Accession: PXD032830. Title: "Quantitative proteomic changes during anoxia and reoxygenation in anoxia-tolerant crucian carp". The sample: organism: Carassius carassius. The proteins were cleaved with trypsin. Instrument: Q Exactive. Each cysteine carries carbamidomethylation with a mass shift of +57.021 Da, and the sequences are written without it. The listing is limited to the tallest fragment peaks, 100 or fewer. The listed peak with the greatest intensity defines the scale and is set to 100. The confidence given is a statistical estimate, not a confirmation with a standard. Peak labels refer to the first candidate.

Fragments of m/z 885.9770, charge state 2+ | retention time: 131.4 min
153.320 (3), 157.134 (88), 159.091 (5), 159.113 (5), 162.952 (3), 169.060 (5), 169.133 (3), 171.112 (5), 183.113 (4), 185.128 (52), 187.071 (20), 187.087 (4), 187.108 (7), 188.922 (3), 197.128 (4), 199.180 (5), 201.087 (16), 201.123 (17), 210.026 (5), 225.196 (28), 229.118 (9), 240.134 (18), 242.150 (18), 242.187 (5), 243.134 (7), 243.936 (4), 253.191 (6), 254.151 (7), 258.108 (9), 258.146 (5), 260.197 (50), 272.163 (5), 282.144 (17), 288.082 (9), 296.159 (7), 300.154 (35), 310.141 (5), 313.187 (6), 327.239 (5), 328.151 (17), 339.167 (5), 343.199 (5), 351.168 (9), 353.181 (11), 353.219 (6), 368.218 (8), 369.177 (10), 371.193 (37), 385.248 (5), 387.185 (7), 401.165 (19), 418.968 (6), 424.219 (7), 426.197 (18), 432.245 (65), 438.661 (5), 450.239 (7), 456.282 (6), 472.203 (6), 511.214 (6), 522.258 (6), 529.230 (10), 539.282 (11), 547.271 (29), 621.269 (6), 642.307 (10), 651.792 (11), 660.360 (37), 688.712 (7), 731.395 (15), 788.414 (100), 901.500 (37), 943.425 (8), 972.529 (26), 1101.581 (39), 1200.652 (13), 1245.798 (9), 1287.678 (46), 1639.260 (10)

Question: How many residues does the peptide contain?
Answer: 18 residues in total.

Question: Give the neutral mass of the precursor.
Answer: 1769.939 Da; that is (m/z − 1.00728) times 2.

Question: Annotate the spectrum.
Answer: y2 (260.197), y4 (432.245), y5 (547.271), y6 (660.360), y7 (731.395), y8 (788.414), y9 (901.500), y10 (972.529), y11 (1101.581), y12 (1200.652), y13 (1287.678), b2 (185.128), b4 (371.193), y2-18 (242.187), b3-18 (296.159), b4-18 (353.181), a2 (157.134), a4 (343.199), internal SV-28 (159.113), internal EG-18 (169.060), internal GL (171.112), internal LS-18 (183.113), internal EG (187.071), internal SV (187.108), internal EA (201.087), internal LS (201.123), internal VE (229.118), internal GLS-18 (240.134), internal ALG (242.150), internal IE (243.134), internal GLS (258.146), internal IEG-18 (282.144), internal DGD (288.082), internal IEG (300.154), internal ALGA (313.187), internal EGLS (387.185), internal LDGD (401.165)

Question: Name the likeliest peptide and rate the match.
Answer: AIEGLSVEALGALDGDLK
Match confidence: confident

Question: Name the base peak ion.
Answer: m/z: 788.414 | Ion: y8 | Description: the last 8 residues (GALDGDLK), charge 1+

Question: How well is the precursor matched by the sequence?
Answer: Calculation gives m/z 885.9778, hence an error of -0.9 ppm.